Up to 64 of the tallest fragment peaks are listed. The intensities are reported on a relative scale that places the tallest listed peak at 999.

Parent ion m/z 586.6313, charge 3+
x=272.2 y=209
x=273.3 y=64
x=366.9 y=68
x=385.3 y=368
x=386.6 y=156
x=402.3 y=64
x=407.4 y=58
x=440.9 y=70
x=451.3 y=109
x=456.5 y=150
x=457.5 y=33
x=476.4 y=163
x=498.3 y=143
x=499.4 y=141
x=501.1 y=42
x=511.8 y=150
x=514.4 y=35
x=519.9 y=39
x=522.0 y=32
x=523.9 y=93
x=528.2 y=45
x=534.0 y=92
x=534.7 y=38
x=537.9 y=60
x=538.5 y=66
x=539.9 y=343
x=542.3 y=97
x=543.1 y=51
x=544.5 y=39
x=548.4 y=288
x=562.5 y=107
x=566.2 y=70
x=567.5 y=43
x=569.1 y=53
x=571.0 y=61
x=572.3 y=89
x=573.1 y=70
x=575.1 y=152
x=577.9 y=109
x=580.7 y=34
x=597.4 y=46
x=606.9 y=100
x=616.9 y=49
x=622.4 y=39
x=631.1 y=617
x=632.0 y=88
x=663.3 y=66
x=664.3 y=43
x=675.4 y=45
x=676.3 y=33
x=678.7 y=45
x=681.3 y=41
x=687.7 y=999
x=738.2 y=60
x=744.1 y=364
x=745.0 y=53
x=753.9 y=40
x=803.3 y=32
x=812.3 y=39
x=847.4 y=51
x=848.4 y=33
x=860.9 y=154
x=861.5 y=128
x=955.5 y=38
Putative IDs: {"[+304.2071]-GPSEGAY[+79.9663]DVILPR": 0.90}
Modified residues: a TMTpro tag on the N-terminus and phosphorylation on Y7; Elemental formula: C69[13C]7H122N17[15N]2O26P; Calculated monoisotopic mass: 1756.8722 Da; Cleavages seen: 8 of 12; Measured neutral mass: 1756.872 Da; Order taken from the database: G1-S3, G5-A6, P12-R13
Assigned peaks:
y2	272.2
y3	385.3
y4	498.3
b7²⁺	523.9
y9²⁺	542.3
b8-H2O²⁺	572.3
y5	597.4
y10²⁺	606.9
b9²⁺	631.1
b4	675.4
b10²⁺	687.7
b11²⁺	744.1
b6	803.3
y7	955.5

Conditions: The sample was obtained from Mus musculus. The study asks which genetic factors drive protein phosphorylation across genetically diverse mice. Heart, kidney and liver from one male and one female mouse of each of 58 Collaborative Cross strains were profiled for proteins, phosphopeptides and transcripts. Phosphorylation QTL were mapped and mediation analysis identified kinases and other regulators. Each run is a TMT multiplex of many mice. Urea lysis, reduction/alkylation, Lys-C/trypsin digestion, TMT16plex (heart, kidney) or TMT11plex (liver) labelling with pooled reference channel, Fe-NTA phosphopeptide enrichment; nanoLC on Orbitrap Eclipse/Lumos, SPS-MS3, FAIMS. Sample conditions: strain: Collaborative Cross strains (mixed in multiplex); material: kidney; treatment: fasted 6 hours; extract: Fe-NTA phosphopeptide enrichment; multiplexed samples: male and female mice of 58 Collaborative Cross strains plus pooled reference. For digestion, trypsin was used. Spectra were acquired by CID fragmentation. Low-resolution MS/MS; allow 0.5 m/z on fragment masses.